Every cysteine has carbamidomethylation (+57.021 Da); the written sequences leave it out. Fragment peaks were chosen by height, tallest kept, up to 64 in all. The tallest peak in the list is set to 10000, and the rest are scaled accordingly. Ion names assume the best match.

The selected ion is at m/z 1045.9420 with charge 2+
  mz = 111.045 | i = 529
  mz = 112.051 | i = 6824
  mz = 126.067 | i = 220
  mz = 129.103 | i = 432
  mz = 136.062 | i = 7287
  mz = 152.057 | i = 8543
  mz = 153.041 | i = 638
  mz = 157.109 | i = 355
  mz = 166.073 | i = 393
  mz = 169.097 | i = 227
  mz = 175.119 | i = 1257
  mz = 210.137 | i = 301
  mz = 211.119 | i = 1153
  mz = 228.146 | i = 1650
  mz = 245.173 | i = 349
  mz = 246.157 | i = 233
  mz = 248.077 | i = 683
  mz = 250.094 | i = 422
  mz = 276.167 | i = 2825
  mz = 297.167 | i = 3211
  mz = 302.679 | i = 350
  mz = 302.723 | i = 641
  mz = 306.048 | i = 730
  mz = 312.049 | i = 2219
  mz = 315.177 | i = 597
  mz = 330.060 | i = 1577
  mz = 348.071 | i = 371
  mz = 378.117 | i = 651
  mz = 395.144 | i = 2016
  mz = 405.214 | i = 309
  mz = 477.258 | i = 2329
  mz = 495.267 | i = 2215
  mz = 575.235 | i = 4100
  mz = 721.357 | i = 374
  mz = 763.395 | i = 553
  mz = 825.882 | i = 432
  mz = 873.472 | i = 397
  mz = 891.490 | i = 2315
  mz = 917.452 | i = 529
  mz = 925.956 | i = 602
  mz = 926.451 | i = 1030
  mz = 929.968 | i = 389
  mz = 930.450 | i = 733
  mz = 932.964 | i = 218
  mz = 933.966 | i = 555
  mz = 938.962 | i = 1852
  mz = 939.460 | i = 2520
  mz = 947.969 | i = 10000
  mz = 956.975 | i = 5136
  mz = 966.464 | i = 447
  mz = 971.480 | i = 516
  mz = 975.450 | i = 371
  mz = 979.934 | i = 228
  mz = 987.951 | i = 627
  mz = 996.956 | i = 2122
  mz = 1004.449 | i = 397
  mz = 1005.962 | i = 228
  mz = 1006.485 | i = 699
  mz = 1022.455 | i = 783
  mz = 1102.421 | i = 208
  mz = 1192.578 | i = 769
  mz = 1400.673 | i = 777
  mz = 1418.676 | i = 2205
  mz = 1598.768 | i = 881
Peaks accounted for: y1-18 157.109; y1 175.119; b2-18 210.137; b2-17 211.119; b2 228.146; y2 276.167; b3-98 297.167; b3-17 378.117; b3 395.144; y3 405.214; b5-98 575.235; y7 763.395; y8-18 873.472; y8 891.490; prec-98^2 996.956; b10-98 1102.421; y11 1192.578; y13-18 1400.673; y13 1418.676; y15-98 1598.768
Proposed peptide: ARS(+79.97)PT(+79.97)PEGEDKGSTLETR (confidence 99%)
Modifications: phosphorylation on S3 and phosphorylation on T5
Explained intensity: 30%
Protein match: SART-1 protein (NCU11222, A7UW23)
Species: Neurospora crassa
Observed mass: 2089.869 Da

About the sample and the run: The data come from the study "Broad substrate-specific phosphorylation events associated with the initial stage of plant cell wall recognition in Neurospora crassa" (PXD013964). The analysed material came from Neurospora crassa. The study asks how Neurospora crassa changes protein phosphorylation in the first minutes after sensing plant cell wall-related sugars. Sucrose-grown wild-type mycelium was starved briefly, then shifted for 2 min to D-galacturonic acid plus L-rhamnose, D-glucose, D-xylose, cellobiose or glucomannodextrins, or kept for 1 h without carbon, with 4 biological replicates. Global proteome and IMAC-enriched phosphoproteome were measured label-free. Cleaved with trypsin. Acquisition instrument: Q Exactive.